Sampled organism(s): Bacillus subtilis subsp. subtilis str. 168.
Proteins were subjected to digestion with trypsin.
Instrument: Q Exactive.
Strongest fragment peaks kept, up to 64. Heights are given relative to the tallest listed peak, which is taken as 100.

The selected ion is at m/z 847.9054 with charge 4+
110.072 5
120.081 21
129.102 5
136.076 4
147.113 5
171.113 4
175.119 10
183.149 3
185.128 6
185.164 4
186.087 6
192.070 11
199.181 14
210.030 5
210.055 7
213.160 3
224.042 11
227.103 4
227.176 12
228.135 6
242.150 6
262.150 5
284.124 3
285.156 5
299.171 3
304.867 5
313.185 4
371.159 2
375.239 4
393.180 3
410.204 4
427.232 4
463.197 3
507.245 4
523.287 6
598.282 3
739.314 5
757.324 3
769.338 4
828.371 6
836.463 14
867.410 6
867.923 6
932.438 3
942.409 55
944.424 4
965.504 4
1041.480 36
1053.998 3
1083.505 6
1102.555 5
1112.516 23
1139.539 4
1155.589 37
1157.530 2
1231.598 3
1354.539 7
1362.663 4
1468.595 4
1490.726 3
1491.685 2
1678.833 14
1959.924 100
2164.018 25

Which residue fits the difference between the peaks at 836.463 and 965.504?
That is a gap of 129.041, so it matches glutamate (E) (residue mass 129.043).

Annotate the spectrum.
175.119,y1
262.150,y2
375.239,y3
836.463,y8
965.504,y9
1102.555,y10
1231.598,y11
1362.663,y12
1490.726,y13
867.410,y16 2+
1959.924,y18
1053.998,y19 2+
2164.018,y20
757.324,b7
828.371,b8
942.409,b9
1041.480,b10
1112.516,b11
739.314,b7-H2O
463.197,b9-NH3 2+
171.113,internal VA
185.128,internal AL
185.164,internal VI-CO
186.087,internal AN
213.160,internal VI
227.103,internal PE
228.135,internal VQ
242.150,internal ALG
284.124,internal PEG
285.156,internal VAN
371.159,internal PEGS
598.282,internal PEGSVQ
110.072,immonium H
120.081,immonium F

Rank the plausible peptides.
  NMHSTSVANVALGFPEGSVQMEHEGTGFVISR (99%)

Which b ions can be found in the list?
b7, b8, b9, b10 and b11.